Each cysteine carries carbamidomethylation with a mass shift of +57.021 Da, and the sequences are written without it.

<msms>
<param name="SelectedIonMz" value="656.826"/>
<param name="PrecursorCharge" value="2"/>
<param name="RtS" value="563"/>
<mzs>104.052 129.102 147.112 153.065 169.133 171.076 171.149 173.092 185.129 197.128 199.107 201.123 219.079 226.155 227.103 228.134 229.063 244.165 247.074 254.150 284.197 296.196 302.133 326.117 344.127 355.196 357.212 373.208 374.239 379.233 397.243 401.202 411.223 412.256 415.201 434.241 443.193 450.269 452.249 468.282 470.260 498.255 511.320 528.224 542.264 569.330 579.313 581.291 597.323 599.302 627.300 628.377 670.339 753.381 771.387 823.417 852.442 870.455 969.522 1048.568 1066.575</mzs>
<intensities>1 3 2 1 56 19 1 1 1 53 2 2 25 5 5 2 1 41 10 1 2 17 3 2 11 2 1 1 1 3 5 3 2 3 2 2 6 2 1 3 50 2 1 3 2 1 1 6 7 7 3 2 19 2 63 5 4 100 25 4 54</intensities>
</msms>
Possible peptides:
1. DMPVVTAEPEPK: confident, 99%
PTMs: none; Cleavages seen: 10 of 11; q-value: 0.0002; Residues whose order the peaks leave open: D1-M2
Peaks accounted for:
| m/z | ion |
|---|---|
| 147.112 | y1 |
| 244.165 | y2 |
| 373.208 | y3 |
| 470.260 | y4 |
| 599.302 | y5 |
| 670.339 | y6 |
| 771.387 | y7 |
| 870.455 | y8 |
| 969.522 | y9 |
| 1066.575 | y10 |
| 247.074 | b2 |
| 344.127 | b3 |
| 443.193 | b4 |
| 542.264 | b5 |
| 129.102 | y1-H2O |
| 226.155 | y2-H2O |
| 355.196 | y3-H2O |
| 452.249 | y4-H2O |
| 581.291 | y5-H2O |
| 753.381 | y7-H2O |
| 852.442 | y8-H2O |
| 1048.568 | y10-H2O |
| 229.063 | b2-H2O |
| 326.117 | b3-H2O |
| 219.079 | a2 |
| 415.201 | a4 |
| 169.133 | internal PV-CO |
| 173.092 | internal TA |
| 197.128 | internal PV |
| 199.107 | internal EP-CO |
| 201.123 | internal VT |
| 227.103 | internal EP |
| 296.196 | internal PVV |
| 302.133 | internal TAE |
| 397.243 | internal PVVT |
| 401.202 | internal VTAE |
| 468.282 | internal PVVTA |
| 597.323 | internal PVVTAE |
| 104.052 | imm M |

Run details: Cell line proteomes, deep-scale with peptide fractionation; LC-MS/MS on an Orbitrap Fusion Lumos; reanalysed with MaxQuant. The digest was prepared with trypsin. Spectra were acquired on Orbitrap Fusion Lumos.